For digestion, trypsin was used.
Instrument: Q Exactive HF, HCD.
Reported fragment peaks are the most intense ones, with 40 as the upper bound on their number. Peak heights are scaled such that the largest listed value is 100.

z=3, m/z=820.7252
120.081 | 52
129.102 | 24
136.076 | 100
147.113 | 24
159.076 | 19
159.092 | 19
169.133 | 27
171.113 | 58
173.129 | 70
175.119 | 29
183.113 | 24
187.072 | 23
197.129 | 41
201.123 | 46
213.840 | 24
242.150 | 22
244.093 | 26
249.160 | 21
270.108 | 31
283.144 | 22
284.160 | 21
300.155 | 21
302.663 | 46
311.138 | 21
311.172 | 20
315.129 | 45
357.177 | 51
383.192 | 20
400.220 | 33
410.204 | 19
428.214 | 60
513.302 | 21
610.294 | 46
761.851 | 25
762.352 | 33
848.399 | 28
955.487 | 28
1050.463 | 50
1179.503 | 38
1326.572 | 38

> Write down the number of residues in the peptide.
22 amino acid residues.

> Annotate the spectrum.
[(120.081, "imm(F)"), (136.076, "imm(Y)"), (159.076, "internal AD-CO"), (169.133, "internal PV-CO"), (171.113, "b2"), (175.119, "y1"), (187.072, "internal AD"), (197.129, "internal PV"), (242.150, "b3"), (244.093, "internal GAD"), (283.144, "internal YF-CO"), (284.160, "internal SPV"), (300.155, "internal DAI"), (311.138, "internal YF"), (315.129, "internal GADA"), (357.177, "b4"), (400.220, "a5"), (410.204, "b5-H2O"), (428.214, "b5"), (610.294, "y5"), (761.851, "y13²⁺"), (762.352, "y13²⁺ M+1"), (848.399, "y7"), (1050.463, "y9"), (1179.503, "y10"), (1326.572, "y11")]

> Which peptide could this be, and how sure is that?
* LGADAIYFSPVFESDTHGYNTR | 99%

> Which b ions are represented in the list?
b2, b3, b4 and b5.

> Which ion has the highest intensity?
m/z 136.076: imm(Y), the immonium ion of tyrosine.

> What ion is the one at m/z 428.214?
Assignment for m/z 428.214: b5, i.e. the first 5 residues (LGADA), charge 1+.